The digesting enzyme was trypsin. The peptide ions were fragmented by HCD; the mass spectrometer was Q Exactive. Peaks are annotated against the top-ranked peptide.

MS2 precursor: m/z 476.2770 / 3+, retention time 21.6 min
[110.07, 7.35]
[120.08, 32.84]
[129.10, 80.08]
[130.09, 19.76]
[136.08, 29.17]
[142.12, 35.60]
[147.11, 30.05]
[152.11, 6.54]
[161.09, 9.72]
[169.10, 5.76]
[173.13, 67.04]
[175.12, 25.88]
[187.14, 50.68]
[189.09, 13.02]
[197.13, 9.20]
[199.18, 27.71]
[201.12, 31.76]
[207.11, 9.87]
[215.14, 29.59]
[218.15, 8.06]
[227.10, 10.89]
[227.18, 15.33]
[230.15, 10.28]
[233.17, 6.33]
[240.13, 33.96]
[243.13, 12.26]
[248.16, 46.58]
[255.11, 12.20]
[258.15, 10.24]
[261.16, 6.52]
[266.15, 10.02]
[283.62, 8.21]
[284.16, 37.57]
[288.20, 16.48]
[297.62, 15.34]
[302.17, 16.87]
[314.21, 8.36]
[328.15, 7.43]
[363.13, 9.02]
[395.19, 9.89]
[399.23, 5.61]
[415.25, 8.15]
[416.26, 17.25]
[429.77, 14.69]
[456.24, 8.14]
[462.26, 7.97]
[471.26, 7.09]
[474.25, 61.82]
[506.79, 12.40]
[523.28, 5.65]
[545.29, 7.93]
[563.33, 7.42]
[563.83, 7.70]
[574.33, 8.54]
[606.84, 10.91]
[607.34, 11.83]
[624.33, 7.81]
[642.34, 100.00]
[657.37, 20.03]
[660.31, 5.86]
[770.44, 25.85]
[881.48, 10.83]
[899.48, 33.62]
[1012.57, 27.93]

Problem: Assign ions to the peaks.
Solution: 147.11: y1; 248.16: y2; 474.25: y4; 545.29: y5; 642.34: y6; 770.44: y7; 899.48: y8; 1012.57: y9; 506.79: y9 2+; 563.33: y10 2+; 606.84: y11 2+; 657.37: y12 2+; 215.14: b2; 302.17: b3; 415.25: b4; 129.10: y1-H2O; 130.09: y1-NH3; 230.15: y2-H2O; 456.24: y4-H2O; 624.33: y6-H2O; 881.48: y8-H2O; 197.13: b2-H2O; 284.16: b3-H2O; 187.14: a2; 161.09: internal TS-CO; 169.10: internal PA; 173.13: internal SI-CO; 189.09: internal TS; 199.18: internal II-CO; 201.12: internal SI; 227.10: internal PE; 227.18: internal II; 240.13: internal EK-H2O; 243.13: internal IE; 258.15: internal EK; 266.15: internal PAP; 314.21: internal SII; 328.15: internal PET; 395.19: internal PAPE; 563.83: y10 2+ isotope; 607.34: y11 2+ isotope

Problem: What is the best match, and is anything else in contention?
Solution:
1) ITSIIEKPAPETK: high, 99%

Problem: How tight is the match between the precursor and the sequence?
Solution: Computed m/z 476.2766, giving +0.9 ppm error.

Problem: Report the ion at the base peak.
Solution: m/z 642.34 is due to y6, that is, the last 6 residues (PAPETK), charge 1+.